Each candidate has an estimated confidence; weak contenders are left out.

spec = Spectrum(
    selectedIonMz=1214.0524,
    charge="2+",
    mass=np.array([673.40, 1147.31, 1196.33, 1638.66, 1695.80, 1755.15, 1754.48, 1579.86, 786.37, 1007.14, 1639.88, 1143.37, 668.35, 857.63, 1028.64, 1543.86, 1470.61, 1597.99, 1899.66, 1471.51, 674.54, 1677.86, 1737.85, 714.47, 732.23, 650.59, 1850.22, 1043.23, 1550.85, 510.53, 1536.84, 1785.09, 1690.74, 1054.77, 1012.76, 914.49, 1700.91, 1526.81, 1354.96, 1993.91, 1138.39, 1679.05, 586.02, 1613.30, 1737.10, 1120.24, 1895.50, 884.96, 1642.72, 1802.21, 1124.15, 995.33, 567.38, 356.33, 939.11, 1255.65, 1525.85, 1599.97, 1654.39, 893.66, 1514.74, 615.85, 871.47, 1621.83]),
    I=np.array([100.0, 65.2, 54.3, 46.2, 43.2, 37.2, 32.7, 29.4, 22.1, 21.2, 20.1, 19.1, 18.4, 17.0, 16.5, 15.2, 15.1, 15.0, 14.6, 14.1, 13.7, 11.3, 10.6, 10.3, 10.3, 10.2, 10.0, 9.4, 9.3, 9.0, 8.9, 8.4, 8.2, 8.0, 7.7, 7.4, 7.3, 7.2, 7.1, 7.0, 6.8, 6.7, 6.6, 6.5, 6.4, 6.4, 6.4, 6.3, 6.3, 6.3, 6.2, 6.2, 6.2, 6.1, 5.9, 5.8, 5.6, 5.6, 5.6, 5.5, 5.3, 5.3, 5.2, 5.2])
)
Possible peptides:
- AAGSGALGM(ox)PGASSTS(ph)GGGALPAASATR [outside chance, 35%]
- AAGSGALGM(ox)PGASST(ph)SGGGALPAASATR [outside chance, 20%]
- AAGSGALGM(ox)PGASS(ph)TSGGGALPAASATR [outside chance, 15%]
- AAGSGALGM(ox)PGAS(ph)STSGGGALPAASATR [outside chance, 15%]
The fragments leave the site open.
Neutral mass: 2426.090 Da
Interpreted peaks for the leading candidate: 673.40: y(7), 786.37: y(8), 857.63: y(9), 914.49: y(10), 1028.64: y(12), 1470.61: y(16), 1695.80: y(19), 1899.66: y(21), 1007.14: y(22)++, 1143.37: y(26)++, 732.23: b(9), 1754.48: b(21), 1993.91: b(24), 1597.99: y(19)-H3PO4, 1677.86: y(19)-H2O, 567.38: b(8)-H2O, 714.47: b(9)-H2O, 1543.86: b(20)-H3PO4, 674.54: y(7) iso1, 1471.51: y(16) iso1, 1679.05: y(19)-H2O iso1

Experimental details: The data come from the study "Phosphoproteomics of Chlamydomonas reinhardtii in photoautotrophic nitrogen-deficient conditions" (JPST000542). Recorded for this sample: organism: Chlamydomonas reinhardtii; material: cells; genotype: wild type; medium: photoautotrophic, nitrogen-deficient, air with 5% CO2. Proteins were cut into peptides with trypsin. The spectra were recorded on LTQ Orbitrap. Expect fragment mass errors of up to 0.5 m/z.